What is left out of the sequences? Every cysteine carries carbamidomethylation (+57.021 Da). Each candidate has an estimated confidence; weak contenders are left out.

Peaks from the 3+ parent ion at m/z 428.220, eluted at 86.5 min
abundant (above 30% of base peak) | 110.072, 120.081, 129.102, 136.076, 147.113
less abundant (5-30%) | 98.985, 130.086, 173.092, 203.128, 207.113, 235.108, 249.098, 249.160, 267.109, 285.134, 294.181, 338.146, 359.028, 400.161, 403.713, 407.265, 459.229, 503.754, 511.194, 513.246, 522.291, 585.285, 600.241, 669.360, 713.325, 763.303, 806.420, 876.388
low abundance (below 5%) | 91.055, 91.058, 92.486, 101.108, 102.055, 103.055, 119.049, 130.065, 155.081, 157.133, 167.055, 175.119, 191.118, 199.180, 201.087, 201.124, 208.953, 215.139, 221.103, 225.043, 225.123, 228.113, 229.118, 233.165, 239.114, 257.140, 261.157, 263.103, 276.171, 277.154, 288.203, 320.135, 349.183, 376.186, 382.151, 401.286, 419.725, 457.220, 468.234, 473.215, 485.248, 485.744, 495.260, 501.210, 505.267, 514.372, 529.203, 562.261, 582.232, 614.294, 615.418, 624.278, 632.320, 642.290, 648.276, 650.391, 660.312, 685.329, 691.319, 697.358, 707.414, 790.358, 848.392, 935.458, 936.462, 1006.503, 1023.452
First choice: LYAEHFDLFK
Match confidence: 99%
PTMs: none | Chemical formula: C63H87N13O16 | Calculated monoisotopic mass: 1281.6394 Da | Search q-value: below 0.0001 | Protein: Flavin-containing monooxygenase (LOC127350567, A0A8P4G5U3) | Protein positions: 116-125 | Residues whose order the peaks leave open: none
Explained peaks:
m/z 101.108: immonium K
m/z 102.055: immonium E
m/z 110.072: immonium H
m/z 120.081: immonium F
m/z 129.102: y_1-H2O
m/z 130.086: y_1-NH3
m/z 136.076: immonium Y
m/z 147.113: y_1
m/z 173.092: int. AE-CO
m/z 201.087: int. AE
m/z 201.124: int. DL-CO
m/z 207.113: int. YA-CO
m/z 229.118: int. DL
m/z 233.165: int. LF-CO
m/z 235.108: int. YA
m/z 239.114: int. EH-CO
m/z 249.098: int. EH-H2O
m/z 249.160: a_2
m/z 257.140: int. HF-CO
m/z 261.157: int. LF
m/z 263.103: int. FD
m/z 267.109: int. EH
m/z 276.171: y_2-H2O
m/z 277.154: b_2
m/z 285.134: int. HF
m/z 294.181: y_2
m/z 320.135: int. AEH-H2O
m/z 338.146: int. AEH
m/z 376.186: int. FDL
m/z 400.161: int. HFD
m/z 403.713: y_6++
m/z 407.265: y_3
m/z 459.229: b_4-H2O
m/z 468.234: y_7++
m/z 501.210: int. YAEH
m/z 503.754: y_8++
m/z 505.267: y_4-NH3
m/z 513.246: int. HFDL
m/z 522.291: y_4
m/z 529.203: int. EHFD
m/z 585.285: y_9++
m/z 614.294: b_5
m/z 669.360: y_5
m/z 806.420: y_6
m/z 848.392: a_7
m/z 876.388: b_7
m/z 935.458: y_7
m/z 936.462: y_7 M+1
m/z 1006.503: y_8

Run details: The sample was taken from Dicentrarchus labrax. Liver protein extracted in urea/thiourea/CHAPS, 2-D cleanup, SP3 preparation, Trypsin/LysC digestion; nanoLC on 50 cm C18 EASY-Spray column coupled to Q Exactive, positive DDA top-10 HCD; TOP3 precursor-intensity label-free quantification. Experimental condition: material: liver; time: 85 days of feeding. Protein digestion was performed with trypsin. MS used: Q Exactive.